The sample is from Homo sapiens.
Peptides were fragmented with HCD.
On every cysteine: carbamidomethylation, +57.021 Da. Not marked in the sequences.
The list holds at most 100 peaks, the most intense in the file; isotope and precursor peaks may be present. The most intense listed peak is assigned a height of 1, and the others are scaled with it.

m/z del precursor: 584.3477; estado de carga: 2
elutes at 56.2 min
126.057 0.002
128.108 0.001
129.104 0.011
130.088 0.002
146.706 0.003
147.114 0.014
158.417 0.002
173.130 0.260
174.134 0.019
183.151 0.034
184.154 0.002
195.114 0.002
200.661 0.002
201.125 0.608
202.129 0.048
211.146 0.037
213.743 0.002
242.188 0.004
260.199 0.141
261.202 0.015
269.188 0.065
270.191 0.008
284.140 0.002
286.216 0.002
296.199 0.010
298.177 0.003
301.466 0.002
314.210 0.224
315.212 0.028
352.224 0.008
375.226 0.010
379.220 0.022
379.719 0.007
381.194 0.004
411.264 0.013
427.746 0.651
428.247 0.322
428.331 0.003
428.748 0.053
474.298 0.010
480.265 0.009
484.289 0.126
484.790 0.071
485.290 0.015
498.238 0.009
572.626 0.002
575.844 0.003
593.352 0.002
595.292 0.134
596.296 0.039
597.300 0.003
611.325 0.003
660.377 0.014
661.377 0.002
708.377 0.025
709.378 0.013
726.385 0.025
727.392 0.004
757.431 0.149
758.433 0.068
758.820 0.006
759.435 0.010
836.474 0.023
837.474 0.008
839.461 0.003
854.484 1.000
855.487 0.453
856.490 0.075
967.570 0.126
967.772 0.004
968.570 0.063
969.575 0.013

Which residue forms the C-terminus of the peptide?
Lysine [K].

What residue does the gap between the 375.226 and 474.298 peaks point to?
Delta = 99.072; match: valine (V) (residue mass 99.068).

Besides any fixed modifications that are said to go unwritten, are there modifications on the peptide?
No modification to report.

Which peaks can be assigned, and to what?
129.104 (y1-H2O+), 130.088 (y1-NH3+), 147.114 (y1+), 173.130 (a2+), 174.134 (a2+ isotope), 183.151 (internal LP-CO), 184.154 (internal LP-CO isotope), 195.114 (internal PP), 201.125 (b2+), 202.129 (b2+ isotope), 211.146 (internal LP), 242.188 (y2-H2O+), 260.199 (y2+), 261.202 (y2+ isotope), 284.140 (internal PW), 286.216 (a3+), 296.199 (b3-H2O+), 314.210 (b3+), 315.212 (b3+ isotope), 375.226 (y3+), 379.220 (y6++), 379.719 (y6++ isotope), 381.194 (internal PPW), 411.264 (b4+), 427.746 (y7++), 428.247 (y7++ isotope), 428.748 (y7++ 2nd isotope), 474.298 (y4+), 480.265 (internal PPWV), 484.289 (y8++), 484.790 (y8++ isotope), 485.290 (y8++ 2nd isotope), 498.238 (internal PWVD), 595.292 (internal PPWVD), 596.296 (internal PPWVD isotope), 597.300 (internal PPWVD 2nd isotope), 611.325 (internal PWVDL), 660.377 (y5+), 661.377 (y5+ isotope), 708.377 (internal PPWVDL), 709.378 (internal PPWVDL isotope), 757.431 (y6+), 758.433 (y6+ isotope), 759.435 (y6+ 2nd isotope), 836.474 (y7-H2O+), 837.474 (y7-H2O+ isotope), 854.484 (y7+), 855.487 (y7+ isotope), 856.490 (y7+ 2nd isotope), 967.570 (y8+), 968.570 (y8+ isotope), 969.575 (y8+ 2nd isotope)

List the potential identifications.
SLLPPWVDLK
Confidence: 99%
Alternative assignments: n/a

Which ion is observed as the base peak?
You are looking at y7+ at m/z 854.484, which corresponds to the last 7 residues (PPWVDLK), charge 1+.

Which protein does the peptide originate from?
Putative uncharacterized protein LINC02908 (LINC02908, Q6ZV77), residues 105 to 114.